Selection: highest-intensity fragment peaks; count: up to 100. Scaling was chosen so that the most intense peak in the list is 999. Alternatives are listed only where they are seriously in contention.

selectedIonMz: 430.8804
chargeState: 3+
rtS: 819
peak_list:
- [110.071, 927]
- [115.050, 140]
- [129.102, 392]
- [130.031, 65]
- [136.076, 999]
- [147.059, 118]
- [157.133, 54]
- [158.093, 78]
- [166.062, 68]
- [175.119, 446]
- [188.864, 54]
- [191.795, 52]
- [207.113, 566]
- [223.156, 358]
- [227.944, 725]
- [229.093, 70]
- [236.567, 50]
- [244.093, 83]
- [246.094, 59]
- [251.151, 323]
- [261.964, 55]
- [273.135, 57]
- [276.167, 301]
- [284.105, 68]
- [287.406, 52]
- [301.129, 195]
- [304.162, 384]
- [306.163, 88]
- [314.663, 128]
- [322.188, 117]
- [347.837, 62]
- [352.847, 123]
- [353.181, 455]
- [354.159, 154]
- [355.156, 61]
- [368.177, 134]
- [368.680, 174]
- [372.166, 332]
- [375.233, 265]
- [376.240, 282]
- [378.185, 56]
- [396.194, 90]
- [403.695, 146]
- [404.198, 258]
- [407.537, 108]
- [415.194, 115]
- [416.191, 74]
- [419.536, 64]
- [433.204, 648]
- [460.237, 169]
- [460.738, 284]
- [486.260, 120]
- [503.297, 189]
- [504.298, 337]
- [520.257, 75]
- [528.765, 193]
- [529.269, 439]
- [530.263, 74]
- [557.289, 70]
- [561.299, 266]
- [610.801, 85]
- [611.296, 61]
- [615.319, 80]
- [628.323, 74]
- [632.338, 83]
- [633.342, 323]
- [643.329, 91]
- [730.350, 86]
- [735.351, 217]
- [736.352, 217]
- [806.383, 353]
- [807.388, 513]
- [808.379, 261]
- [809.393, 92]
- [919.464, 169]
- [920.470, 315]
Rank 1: AYHLAC[Propionamide]KEER (prob. 0.75)
Ions assigned: y(1) 175.119; y(2) 304.162; y(3) 433.204; y(4) 561.299; y(5) 735.351; y(5)++ 368.177; y(6) 806.383; y(6)++ 403.695; y(7) 919.464; y(7)++ 460.237; y(8)++ 528.765; y(8)+++ 352.847; b(3) 372.166; y(1)-NH3 158.093; y(3)-H2O 415.194; y(8)-NH3++ 520.257; b(3)-H2O 354.159; a(2) 207.113; internal-HL-CO 223.156; internal-HL 251.151; internal-YH-CO 273.135; internal-YH 301.129; internal-HLA 322.188; imm(H) 110.071; imm(Y) 136.076

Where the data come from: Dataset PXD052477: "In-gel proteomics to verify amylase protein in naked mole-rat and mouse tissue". Species listed for the study: Mus musculus and Heterocephalus glaber. Sample conditions: extract: in-gel tryptic digest. Enzyme used for proteolysis: trypsin. Spectra were acquired by HCD fragmentation; the instrument was Orbitrap Exploris 480.